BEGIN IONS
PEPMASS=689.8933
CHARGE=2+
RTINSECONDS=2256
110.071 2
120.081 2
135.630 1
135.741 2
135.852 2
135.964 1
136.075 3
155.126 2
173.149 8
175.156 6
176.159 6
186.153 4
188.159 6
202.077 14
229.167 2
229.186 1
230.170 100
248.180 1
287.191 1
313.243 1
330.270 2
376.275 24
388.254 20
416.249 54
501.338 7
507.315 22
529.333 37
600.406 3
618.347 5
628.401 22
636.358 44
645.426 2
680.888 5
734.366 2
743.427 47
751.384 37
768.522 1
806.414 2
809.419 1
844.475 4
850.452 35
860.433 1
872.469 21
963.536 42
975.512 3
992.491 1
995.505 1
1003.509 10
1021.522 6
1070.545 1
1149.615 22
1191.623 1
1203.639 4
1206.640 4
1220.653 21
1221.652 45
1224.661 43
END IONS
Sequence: (tmt)-WIVDEMK(tmt)
Match confidence: 65%
Alternative assignments: (tmt)-WLVDEMK(tmt) (confidence 35%)
Precursor neutral mass: 1377.772 Da
Assigned peaks (best match): y1 +K(tmt) 376.275, y2 +M 507.315, y3 +E 636.358, y4 +D 751.384, y5 +V 850.452, y6 +I 963.536, b1 +(tmt)-W 416.249, b2 +I 529.333, b3 +V 628.401, b4 +D 743.427, b5 +E 872.469, b6 +M 1003.509, y3-H2O 618.347, a1 388.254, a2 501.338, a3 600.406, a5 844.475, a6 975.512, parent-H2O²⁺ 680.888, whole tag 230.170

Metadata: organism=Chryseobacterium sp. P567. The sample: strain: WX1; material: cells; time: 24 h; medium: doxycycline degradation medium. The protein sample was treated with trypsin for digestion. Acquired on Orbitrap Exploris 480 with HCD.